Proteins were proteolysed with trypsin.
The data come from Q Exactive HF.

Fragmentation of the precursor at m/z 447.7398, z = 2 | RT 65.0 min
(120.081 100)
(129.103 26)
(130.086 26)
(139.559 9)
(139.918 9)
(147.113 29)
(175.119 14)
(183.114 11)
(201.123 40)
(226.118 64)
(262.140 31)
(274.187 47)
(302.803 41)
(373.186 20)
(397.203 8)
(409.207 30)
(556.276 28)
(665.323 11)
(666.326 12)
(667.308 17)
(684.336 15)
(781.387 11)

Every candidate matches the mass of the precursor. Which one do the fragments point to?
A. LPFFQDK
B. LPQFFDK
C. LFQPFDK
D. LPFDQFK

Answer: B
Matched ions (b and y): 4 for A, 6 for B, 4 for C and 3 for D.

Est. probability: 99%
Ions assigned:
  120.081 Imm-F
  129.103 y1-H2O
  130.086 y1-NH3
  147.113 y1
  226.118 internal PQ
  262.140 y2
  373.186 internal PQF
  409.207 y3
  556.276 y4
  666.326 y5-H2O
  667.308 y5-NH3
  684.336 y5
  781.387 y6